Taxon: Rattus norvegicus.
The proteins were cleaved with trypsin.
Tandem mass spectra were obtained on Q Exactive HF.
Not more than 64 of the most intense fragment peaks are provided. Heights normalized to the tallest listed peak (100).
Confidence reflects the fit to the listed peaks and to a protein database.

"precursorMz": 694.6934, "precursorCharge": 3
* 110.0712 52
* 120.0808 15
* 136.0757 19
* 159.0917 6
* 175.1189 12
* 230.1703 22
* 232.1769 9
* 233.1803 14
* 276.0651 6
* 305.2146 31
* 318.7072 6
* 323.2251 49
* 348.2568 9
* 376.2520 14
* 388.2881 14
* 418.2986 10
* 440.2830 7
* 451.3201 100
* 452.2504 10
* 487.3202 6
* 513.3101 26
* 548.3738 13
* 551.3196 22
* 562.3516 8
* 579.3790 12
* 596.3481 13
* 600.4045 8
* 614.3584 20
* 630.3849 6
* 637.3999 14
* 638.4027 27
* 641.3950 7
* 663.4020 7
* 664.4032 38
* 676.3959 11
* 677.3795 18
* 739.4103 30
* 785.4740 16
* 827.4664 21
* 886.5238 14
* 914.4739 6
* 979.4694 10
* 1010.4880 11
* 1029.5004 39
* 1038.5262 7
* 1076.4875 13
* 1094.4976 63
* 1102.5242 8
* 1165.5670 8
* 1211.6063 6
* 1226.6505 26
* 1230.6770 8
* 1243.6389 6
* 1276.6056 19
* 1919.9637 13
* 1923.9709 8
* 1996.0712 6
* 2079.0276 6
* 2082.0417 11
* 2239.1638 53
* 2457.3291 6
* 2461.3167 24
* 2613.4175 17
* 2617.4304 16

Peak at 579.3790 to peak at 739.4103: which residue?
It works out to 160.0313, which fits cysteine (C) with carbamidomethylation (residue mass 160.0306).

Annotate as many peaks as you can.
451.3201 y1 +K[+304.2071], 579.3790 y2 +Q, 739.4103 y3 +C[+57.0215], 452.2504 b1 +[+304.2071]-M[+15.9949], 551.3196 b2 +V, 664.4032 b3 +I, 827.4664 b4 +Y, 1102.5242 b6 +C[+57.0215]D, 562.3516 y2-NH3, 487.3202 b2-CH4SO, 600.4045 b3-CH4SO, 1038.5262 b6-CH4SO, 136.0757 immonium Y, 305.2146 tag ion

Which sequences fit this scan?
[+304.2071]-M[+15.9949]VIYC[+57.0215]DQIC[+57.0215]QK[+304.2071], 99%

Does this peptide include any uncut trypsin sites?
No missed cleavages.

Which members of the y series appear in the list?
y1, y2 and y3.